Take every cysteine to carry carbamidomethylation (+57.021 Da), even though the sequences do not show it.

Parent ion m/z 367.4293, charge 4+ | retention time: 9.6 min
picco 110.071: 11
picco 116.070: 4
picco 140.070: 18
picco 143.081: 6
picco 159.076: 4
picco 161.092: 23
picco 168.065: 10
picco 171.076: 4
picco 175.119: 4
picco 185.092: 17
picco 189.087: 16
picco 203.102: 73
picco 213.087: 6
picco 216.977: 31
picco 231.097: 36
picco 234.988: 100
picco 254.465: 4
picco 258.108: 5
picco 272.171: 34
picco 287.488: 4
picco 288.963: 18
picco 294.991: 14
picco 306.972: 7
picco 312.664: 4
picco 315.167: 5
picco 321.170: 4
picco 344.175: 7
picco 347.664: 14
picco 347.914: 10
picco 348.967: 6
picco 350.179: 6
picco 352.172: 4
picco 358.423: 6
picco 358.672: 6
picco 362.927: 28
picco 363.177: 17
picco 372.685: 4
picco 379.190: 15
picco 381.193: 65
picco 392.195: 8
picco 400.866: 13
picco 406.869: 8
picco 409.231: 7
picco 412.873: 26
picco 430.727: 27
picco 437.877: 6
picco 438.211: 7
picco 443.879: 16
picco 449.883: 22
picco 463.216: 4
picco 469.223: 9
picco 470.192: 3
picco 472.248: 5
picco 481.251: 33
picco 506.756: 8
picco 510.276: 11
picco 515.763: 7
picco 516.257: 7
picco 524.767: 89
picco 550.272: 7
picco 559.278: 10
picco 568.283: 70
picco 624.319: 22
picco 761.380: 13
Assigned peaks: 110.07 -> imm H, 161.09 -> TS-28 internal, 171.08 -> TS-18 internal, 175.12 -> y1, 189.09 -> TS internal, 203.10 -> a2, 213.09 -> b2-18, 231.10 -> b2, 254.47 -> y6^3, 272.17 -> y2, 287.49 -> y7^3, 312.66 -> y5^2, 321.17 -> y8^3, 350.18 -> y9^3, 362.93 -> precursor-18^4, 363.18 -> precursor-18^4+i, 379.19 -> y10^3, 381.19 -> y6^2, 409.23 -> y3, 412.87 -> y11^3, 430.73 -> y7^2, 472.25 -> y8-18^2, 481.25 -> y8^2, 510.28 -> y4, 515.76 -> y9-18^2, 516.26 -> y9-17^2, 524.77 -> y9^2, 559.28 -> y10-18^2, 568.28 -> y10^2, 624.32 -> y5, 761.38 -> y6
Best match: TETSSTVHNTHPR
Reliability: 99%
Other contenders: none found
Explained intensity: 63%
Cleavages seen: 11 of 12
Stretches of unproven order: T1-E2

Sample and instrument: Experimental condition: run type: standard. Note that fragmentation was by HCD. Sample: chemically synthesised peptides.